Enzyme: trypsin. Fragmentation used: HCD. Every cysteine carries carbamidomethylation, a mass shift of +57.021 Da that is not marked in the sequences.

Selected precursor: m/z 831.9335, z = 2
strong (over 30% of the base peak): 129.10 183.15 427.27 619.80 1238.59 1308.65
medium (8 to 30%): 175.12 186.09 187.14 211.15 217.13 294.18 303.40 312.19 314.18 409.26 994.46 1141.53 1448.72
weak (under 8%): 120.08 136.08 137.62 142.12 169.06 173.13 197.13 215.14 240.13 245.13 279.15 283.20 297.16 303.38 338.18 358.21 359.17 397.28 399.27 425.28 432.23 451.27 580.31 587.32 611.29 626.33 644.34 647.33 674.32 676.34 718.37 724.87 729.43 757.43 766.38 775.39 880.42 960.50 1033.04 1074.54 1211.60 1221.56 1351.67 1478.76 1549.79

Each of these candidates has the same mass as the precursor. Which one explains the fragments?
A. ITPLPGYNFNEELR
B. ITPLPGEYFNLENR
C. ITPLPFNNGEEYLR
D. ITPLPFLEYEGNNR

It is C, ITPLPFNNGEEYLR. How many b and y ions does each candidate match? 13 for A, 13 for B, 17 for C and 14 for D.

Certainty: 0.99
Peak assignments:
1238.59  y10
183.15  PL-CO internal
619.80  y10²⁺
211.15  PL internal
994.46  y8
1448.72  y12
294.18  b3-H2O
1141.53  y9
217.13  PF-CO internal
187.14  a2
312.19  b3
175.12  y1
215.14  b2
766.38  y6
611.29  y10-NH3²⁺
880.42  y7
245.13  PF internal
676.34  y11²⁺
1221.56  y10-NH3
197.13  b2-H2O
724.87  y12²⁺
451.27  y3
580.31  y4
120.08  immonium F
1351.67  y11
359.17  PFN internal
397.28  a4
775.39  y13²⁺
358.21  LPF internal
136.08  immonium Y
425.28  b4
Likely interfering peptide: GQKIPIFSAAGLPHNEIAAQICR (3+, m/z 831.12): b2 186.09, b3 314.18, b4 427.27, y5 647.33, y6 718.37, y8 960.50, y9 1074.54, y10 1211.60, y11 1308.65, y13 1478.76, y14 1549.79